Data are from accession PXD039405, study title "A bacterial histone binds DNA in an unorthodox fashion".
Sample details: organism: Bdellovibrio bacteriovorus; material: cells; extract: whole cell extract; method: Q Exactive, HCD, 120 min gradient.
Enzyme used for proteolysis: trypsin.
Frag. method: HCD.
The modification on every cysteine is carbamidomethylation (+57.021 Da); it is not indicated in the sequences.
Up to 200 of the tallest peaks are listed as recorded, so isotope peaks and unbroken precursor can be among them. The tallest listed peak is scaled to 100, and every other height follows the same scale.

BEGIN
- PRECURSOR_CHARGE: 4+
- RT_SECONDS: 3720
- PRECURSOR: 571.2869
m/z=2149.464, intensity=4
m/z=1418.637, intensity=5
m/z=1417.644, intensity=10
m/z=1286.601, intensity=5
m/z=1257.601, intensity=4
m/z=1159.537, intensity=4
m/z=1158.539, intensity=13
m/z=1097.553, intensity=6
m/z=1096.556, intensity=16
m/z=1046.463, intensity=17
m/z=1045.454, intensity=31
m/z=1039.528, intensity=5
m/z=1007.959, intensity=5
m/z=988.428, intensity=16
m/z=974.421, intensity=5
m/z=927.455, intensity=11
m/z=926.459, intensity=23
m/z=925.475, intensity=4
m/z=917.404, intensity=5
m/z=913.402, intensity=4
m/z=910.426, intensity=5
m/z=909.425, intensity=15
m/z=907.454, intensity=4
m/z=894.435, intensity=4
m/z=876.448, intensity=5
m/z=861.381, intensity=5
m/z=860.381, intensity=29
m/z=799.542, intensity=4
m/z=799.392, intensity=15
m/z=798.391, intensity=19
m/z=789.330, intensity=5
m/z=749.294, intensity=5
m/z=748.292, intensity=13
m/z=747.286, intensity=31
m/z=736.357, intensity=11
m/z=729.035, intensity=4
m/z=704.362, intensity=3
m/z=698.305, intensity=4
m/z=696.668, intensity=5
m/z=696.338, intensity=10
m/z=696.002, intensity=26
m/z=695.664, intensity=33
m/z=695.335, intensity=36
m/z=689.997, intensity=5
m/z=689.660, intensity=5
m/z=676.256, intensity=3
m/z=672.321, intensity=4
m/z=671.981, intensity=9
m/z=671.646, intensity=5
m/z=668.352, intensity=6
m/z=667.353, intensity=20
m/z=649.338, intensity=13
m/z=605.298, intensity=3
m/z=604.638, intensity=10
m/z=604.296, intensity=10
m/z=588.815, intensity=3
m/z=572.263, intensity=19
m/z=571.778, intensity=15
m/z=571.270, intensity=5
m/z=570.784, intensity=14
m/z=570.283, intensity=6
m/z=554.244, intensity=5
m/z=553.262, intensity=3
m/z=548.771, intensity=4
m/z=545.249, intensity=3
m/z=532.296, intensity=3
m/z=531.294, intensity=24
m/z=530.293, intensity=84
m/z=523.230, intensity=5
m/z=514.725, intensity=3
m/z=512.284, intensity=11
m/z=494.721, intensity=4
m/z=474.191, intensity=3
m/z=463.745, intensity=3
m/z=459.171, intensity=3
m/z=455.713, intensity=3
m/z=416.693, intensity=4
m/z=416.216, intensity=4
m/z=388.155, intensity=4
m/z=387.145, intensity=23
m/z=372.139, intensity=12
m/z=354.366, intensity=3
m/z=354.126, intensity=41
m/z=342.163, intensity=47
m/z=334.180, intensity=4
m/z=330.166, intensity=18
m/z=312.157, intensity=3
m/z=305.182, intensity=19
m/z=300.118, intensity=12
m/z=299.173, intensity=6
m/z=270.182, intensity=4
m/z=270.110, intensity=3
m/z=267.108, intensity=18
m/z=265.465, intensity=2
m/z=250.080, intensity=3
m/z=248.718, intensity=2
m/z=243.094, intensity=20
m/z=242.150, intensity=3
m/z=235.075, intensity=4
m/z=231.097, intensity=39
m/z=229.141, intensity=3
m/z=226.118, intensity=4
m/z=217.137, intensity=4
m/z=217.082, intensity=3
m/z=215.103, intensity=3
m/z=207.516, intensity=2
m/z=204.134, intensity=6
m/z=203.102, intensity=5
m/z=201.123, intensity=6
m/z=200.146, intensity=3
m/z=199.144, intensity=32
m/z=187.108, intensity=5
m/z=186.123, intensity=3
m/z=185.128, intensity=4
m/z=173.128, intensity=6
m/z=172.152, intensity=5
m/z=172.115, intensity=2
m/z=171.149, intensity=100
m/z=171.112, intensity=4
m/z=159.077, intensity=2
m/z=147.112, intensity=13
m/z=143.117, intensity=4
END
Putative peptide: VVASDDRSDIQGLQMHPQTGK
P(correct): 99%
Modified residues: none
Elemental formula: C94H156N30O34S
Matched intensity: 48%
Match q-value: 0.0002
Protein: Dipeptidyl anminopeptidase (Bd2519, Q6MK90)
Position in protein: 271-291
Protein's organism: Bdellovibrio bacteriovorus
Interpreted peaks: 143.117 [int(VA-CO)], 147.112 [y1], 159.077 [int(AS)], 171.112 [int(VA)], 171.149 [a2], 172.152 [a2 isotope], 186.123 [y2-H2O], 187.108 [y2-NH3], 199.144 [b2], 200.146 [b2 isotope], 204.134 [y2], 226.118 [int(PQ)], 242.150 [int(IQ)], 270.182 [b3], 299.173 [int(IQG)], 305.182 [y3], 334.180 [y6 2+], 416.216 [y4-NH3], 474.191 [int(SDDR)], 512.284 [y5-H2O], 530.293 [y5], 531.294 [y5 isotope], 532.296 [y5 2nd isotope], 548.771 [y10 2+], 604.296 [y16 3+], 649.338 [y6-H2O], 667.353 [y6], 668.352 [y6 isotope], 671.646 [y18 3+], 671.981 [y18 3+ isotope], 672.321 [y18 3+ 2nd isotope], 695.335 [y19 3+], 695.664 [y19 3+ isotope], 696.002 [y19 3+ 2nd isotope], 696.338 [y19 3+ 3rd isotope], 798.391 [y7], 799.392 [y7 isotope], 909.425 [y8-NH3], 910.426 [y8-NH3 isotope], 926.459 [y8], 927.455 [y8 isotope], 1039.528 [y9], 1096.556 [y10], 1097.553 [y10 isotope]